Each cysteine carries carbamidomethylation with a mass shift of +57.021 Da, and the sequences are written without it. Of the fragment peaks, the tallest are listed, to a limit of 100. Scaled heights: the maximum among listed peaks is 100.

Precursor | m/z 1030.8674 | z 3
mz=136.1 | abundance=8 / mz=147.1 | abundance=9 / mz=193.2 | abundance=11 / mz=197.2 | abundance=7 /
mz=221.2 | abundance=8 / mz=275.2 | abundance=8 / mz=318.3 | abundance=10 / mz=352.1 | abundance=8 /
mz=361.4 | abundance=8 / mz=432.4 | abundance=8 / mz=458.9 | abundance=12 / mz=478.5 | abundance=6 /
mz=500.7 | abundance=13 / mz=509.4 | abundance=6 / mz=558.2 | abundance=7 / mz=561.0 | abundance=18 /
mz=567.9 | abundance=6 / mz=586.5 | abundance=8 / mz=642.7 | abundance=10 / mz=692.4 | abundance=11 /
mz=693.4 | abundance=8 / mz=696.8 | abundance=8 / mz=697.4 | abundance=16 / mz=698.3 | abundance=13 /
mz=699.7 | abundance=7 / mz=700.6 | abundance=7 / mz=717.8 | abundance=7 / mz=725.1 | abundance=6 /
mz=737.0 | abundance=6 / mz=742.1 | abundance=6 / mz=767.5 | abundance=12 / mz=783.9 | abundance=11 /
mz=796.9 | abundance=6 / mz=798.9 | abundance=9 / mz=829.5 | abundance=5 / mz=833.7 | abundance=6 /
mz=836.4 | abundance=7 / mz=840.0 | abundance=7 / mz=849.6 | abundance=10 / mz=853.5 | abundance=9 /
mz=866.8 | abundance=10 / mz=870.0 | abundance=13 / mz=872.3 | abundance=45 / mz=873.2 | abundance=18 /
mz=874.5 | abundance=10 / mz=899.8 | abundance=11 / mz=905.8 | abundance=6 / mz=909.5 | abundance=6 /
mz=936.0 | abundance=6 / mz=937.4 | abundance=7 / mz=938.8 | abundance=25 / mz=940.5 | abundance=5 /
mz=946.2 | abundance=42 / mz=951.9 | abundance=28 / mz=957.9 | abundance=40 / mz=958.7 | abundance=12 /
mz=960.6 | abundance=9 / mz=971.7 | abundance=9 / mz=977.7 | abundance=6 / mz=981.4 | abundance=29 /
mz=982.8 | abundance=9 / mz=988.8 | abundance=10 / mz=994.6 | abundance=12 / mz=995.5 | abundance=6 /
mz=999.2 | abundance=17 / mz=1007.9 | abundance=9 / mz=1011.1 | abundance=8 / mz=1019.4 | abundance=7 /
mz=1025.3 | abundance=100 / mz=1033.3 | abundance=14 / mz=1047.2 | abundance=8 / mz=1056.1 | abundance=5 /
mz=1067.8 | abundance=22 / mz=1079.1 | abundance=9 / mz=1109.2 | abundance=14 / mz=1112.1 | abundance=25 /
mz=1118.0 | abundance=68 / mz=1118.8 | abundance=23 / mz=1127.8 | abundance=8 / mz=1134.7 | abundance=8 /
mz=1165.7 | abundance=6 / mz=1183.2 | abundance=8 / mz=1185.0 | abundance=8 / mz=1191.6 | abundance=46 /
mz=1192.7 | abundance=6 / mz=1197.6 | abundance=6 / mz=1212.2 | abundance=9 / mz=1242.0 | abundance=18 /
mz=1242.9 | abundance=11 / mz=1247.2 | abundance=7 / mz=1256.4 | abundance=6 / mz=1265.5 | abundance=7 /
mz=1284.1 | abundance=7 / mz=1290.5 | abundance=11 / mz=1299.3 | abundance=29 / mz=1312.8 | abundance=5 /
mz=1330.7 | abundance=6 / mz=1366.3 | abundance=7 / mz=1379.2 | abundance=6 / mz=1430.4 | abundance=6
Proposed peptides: {"GYGGCNTFTATAFPLREQHLAVGPLALTK": "99%"}
Elemental formula: C139H216N38O40S
Mass error: +1.5 ppm
Order taken from the database: G1-Y2, G4-N6, T9-T11, A12-F13, P14-H19, L20-L25, L27-T28
Peak labels:
147.1 y1
361.4 y3
432.4 y4
982.8 y10
872.3 y16^2
981.4 y18^2
1118.0 y21^2
1191.6 y22^2
1242.0 y23^2
938.8 y26^3
957.9 y27^3
221.2 b2
193.2 a2
136.1 imm. Y

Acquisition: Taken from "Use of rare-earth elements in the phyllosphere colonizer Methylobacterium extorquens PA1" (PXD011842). The sample derives from Methylorubrum extorquens PA1. Experimental condition: strain: PA1; material: bacterial cells. Digestion enzyme: trypsin. The instrument in this experiment was Orbitrap Fusion; ions were fragmented by HCD. The fragment scans are low resolution (about ±0.5 m/z).